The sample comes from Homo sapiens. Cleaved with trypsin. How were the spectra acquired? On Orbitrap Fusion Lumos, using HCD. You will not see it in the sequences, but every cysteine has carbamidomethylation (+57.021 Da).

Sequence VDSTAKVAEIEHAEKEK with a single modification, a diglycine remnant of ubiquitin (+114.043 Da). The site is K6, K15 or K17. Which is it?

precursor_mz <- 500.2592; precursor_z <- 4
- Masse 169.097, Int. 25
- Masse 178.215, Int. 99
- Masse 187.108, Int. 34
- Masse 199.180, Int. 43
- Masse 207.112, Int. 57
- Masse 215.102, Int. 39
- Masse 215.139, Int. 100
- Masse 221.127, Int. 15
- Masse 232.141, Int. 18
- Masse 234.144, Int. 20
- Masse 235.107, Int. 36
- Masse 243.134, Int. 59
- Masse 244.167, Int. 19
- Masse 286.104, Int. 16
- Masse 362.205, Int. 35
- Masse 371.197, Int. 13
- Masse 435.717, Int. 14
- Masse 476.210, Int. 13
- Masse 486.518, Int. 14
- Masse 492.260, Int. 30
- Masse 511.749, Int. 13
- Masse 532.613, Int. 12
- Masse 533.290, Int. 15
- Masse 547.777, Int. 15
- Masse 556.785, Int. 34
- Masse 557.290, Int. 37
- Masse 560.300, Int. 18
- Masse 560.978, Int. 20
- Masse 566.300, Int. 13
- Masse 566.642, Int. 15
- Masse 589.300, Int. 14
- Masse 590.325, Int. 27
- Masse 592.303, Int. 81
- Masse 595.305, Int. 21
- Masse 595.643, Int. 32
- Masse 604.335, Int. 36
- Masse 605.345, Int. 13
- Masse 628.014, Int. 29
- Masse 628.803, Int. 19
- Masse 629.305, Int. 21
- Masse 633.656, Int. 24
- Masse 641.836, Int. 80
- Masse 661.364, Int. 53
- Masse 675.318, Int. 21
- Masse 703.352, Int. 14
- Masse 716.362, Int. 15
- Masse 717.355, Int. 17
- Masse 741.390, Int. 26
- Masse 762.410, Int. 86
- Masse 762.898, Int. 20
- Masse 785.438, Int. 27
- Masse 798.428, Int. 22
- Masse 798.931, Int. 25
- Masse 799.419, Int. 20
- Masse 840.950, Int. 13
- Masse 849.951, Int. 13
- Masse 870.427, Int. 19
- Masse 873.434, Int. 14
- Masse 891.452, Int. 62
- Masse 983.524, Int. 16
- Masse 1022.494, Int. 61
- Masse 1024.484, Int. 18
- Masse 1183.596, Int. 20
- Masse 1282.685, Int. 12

Site assignment: K6 (VDSTAK[+114.0429]VAEIEHAEKEK). Putting the modification on K6 matches y10^2 at 592.303, y5 at 604.335 and y11^2 at 641.836; putting it on K15 does not. Evidence: y10^2 at 592.303, y5 at 604.335 and y11^2 at 641.836. Fits K6. Does not fit K17.

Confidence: 99%
Fragment assignments: 187.108 (a2); 215.102 (b2); 371.197 (y6^2); 435.717 (y7^2); 492.260 (y8^2); 532.613 (y13^3); 533.290 (y4); 547.777 (y9-H2O^2); 556.785 (y9^2); 557.290 (y9^2 13C); 566.300 (y14^3); 592.303 (y10^2); 595.305 (y15^3); 595.643 (y15^3 13C); 604.335 (y5); 633.656 (y16^3); 641.836 (y11^2); 716.362 (b6); 741.390 (y6); 762.898 (y12^2); 798.428 (y13^2); 798.931 (y13^2 13C); 870.427 (y7); 983.524 (y8); 1183.596 (y10); 1282.685 (y11)